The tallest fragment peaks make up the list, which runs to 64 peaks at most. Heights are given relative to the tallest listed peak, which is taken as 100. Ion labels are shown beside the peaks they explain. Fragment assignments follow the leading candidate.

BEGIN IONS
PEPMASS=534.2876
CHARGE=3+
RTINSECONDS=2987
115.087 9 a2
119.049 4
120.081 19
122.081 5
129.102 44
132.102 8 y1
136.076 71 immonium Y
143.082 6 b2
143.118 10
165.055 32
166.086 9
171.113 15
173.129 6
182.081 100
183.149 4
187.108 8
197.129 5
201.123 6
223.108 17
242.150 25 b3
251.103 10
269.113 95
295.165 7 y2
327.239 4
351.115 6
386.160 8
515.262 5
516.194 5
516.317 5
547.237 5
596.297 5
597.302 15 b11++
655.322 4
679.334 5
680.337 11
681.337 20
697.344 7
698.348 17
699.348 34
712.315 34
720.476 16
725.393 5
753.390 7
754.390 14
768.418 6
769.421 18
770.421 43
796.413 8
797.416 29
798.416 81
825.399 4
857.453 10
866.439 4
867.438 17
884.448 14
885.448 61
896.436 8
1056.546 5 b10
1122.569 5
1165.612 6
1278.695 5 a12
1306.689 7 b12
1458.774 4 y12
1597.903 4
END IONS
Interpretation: AAVYKALSDHHIYL
How sure: 0.90
PTMs: none
Monoisotopic mass: 1599.8409 Da
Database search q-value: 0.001
Source protein: Fructose-bisphosphate aldolase A (ALDOA, P04075)
Protein's organism: Homo sapiens
Neutral mass: 1599.841 Da

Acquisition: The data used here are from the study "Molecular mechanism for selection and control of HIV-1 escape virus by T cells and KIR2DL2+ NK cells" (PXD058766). The study covers Homo sapiens and Human immunodeficiency virus 1. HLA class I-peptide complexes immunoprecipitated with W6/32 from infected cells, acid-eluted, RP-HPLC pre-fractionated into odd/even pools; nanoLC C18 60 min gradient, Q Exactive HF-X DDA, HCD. Sample details: strain: CD4.221-C*12:02; material: B lymphoblastoid cells; treatment: HIV-1 NL4-3 PolV472A infection; genotype: virus Pol V472A mutant; time: 3 days post infection; extract: HLA class I peptides (W6/32 immunoprecipitation); fraction: odd fraction pool. The peptides were not produced by a protease digestion step.